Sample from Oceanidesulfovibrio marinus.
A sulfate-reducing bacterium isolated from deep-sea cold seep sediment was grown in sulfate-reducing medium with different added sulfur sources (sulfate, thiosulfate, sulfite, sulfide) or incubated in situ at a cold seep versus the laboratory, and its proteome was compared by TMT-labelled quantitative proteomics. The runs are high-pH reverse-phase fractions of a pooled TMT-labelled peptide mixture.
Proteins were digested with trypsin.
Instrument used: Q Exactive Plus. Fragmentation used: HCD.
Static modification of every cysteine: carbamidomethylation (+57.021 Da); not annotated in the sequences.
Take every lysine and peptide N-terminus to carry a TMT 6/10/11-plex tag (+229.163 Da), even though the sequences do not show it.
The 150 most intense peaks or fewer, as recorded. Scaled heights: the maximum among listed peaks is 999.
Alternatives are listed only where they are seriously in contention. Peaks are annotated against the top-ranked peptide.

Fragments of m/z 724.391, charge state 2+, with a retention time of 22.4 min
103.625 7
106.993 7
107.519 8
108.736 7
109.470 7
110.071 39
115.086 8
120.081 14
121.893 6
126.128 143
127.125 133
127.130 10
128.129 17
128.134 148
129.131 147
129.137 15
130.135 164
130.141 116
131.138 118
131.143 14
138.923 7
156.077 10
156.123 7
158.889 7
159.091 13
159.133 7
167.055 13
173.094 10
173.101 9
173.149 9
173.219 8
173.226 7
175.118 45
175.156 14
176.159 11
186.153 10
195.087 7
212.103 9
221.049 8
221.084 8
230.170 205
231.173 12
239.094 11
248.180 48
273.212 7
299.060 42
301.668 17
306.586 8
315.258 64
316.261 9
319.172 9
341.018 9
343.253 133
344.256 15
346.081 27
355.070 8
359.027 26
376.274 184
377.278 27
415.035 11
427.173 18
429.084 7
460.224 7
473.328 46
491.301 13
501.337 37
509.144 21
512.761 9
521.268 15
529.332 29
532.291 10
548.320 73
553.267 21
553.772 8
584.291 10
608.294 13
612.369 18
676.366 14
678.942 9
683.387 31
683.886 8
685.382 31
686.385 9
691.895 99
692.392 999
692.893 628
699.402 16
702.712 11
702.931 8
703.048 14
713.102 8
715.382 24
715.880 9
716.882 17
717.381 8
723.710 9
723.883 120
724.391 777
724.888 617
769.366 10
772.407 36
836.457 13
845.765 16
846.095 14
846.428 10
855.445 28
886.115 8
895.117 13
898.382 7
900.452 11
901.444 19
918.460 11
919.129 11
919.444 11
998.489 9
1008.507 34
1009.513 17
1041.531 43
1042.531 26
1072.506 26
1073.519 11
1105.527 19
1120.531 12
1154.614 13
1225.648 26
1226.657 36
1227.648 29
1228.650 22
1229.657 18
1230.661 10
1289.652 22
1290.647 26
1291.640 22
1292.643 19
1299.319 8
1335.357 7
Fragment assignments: 110.07 = H immonium, 126.13 = tag reporter, 127.13 = tag reporter, 127.13 = tag reporter, 128.13 = tag reporter, 128.13 = tag reporter, 129.13 = tag reporter, 129.14 = tag reporter, 130.14 = tag reporter, 130.14 = tag reporter, 131.14 = tag reporter, 131.14 = tag reporter, 159.09 = W immonium, 230.17 = whole tag, 231.17 = whole tag isotope, 315.26 = a(1)+, 316.26 = a(1)+ isotope, 343.25 = b(1)+, 344.26 = b(1)+ isotope, 376.27 = y(1)+, 377.28 = y(1)+ isotope, 460.22 = y(6)++, 491.30 = y(2)+, 501.34 = a(2)+, 521.27 = y(7)-CH4SO++, 529.33 = b(2)+, 548.32 = y(3)+, 553.27 = y(7)++, 553.77 = y(7)++ isotope, 612.37 = b(3)-CH4SO+, 676.37 = b(3)+, 685.38 = y(4)+, 686.39 = y(4)+ isotope, 692.39 = precursor-CH4SO++, 692.89 = precursor-CH4SO++ isotope, 699.40 = b(4)-CH4SO+, 715.38 = precursor-H2O++, 715.88 = precursor-H2O++ isotope, 724.39 = precursor++, 724.89 = precursor++ isotope, 772.41 = y(5)+, 836.46 = b(5)-CH4SO+, 855.45 = y(6)-CH4SO+, 900.45 = b(5)+, 901.44 = y(6)-H2O+, 919.44 = y(6)+, 1008.51 = b(7)-CH4SO+, 1009.51 = b(7)-CH4SO+ isotope, 1041.53 = y(7)-CH4SO+, 1042.53 = y(7)-CH4SO+ isotope, 1072.51 = b(7)+, 1105.53 = y(7)+
What it could be:
1) IWM(+15.99)SHGDK (0.99)
Formula: C59[13C]8H104N14[15N]2O17S; Monoisotopic mass: 1446.7695 Da; Intensity explained: 80%; Bonds covered: 7 of 7; Protein match: GMP synthase [glutamine-hydrolyzing] (guaA, A0A6M4X9F0); Protein's organism: Oceanidesulfovibrio marinus; Neutral mass: 1446.767 Da